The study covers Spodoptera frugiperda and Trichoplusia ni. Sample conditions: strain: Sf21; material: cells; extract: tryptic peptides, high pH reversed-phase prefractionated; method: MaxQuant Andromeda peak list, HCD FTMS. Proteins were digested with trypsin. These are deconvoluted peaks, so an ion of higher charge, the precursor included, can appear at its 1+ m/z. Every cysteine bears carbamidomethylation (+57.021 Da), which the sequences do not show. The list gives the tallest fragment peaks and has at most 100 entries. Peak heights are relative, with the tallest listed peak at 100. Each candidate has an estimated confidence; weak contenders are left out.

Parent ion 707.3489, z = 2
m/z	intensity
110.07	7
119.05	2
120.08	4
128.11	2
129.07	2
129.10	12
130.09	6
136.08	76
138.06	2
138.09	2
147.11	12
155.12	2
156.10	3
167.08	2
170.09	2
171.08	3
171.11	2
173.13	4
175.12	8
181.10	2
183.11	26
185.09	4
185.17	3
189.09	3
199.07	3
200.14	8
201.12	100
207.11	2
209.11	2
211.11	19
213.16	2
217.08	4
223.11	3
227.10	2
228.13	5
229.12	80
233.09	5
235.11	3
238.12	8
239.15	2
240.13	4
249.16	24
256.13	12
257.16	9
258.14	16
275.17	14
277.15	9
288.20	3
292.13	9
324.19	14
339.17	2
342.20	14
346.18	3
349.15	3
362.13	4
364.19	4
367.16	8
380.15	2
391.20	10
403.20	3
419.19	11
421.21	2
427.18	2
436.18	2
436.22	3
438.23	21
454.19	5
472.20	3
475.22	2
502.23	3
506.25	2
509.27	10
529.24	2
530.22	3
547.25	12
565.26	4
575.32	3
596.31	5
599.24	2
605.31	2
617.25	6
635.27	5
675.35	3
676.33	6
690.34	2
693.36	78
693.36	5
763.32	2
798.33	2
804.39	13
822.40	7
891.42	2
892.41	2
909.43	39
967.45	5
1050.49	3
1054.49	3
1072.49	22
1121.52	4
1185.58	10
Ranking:
#1 EVLYSEPSAYQK (very strong, 99%)
Modifications: none
Elemental formula: C64H96N14O22
Precursor error: +0.6 ppm
Matched intensity: 79%
Bond coverage: 10 of 11
Annotated peaks:
129.10 → y(1)-18
130.09 → y(1)-17
136.08 → immonium Y
147.11 → y(1)
167.08 → internal-PS-18
185.09 → internal-PS
185.17 → internal-VL-28
189.09 → internal-SE-28
199.07 → internal-SE-18
201.12 → a(2)
207.11 → internal-AY-28
211.11 → b(2)-18
213.16 → internal-VL
217.08 → internal-SE
227.10 → internal-EP
229.12 → b(2)
235.11 → internal-AY
238.12 → internal-PSA-18
249.16 → internal-LY-28
256.13 → internal-PSA
257.16 → y(2)-18
258.14 → y(2)-17
275.17 → y(2)
277.15 → internal-LY
292.13 → internal-YQ
324.19 → b(3)-18
342.20 → b(3)
346.18 → internal-LYS-18
362.13 → internal-YSE-18
364.19 → internal-LYS
380.15 → internal-YSE
419.19 → internal-PSAY
421.21 → y(3)-17
438.23 → y(3)
509.27 → y(4)
547.25 → internal-PSAYQ
596.31 → y(5)
675.35 → y(6)-18
676.33 → y(6)-17
693.36 → y(6)
804.39 → y(7)-18
822.40 → y(7)
891.42 → y(8)-18
892.41 → y(8)-17
909.43 → y(8)
1054.49 → y(9)-18
1072.49 → y(9)
1121.52 → b(10)-18
1185.58 → y(10)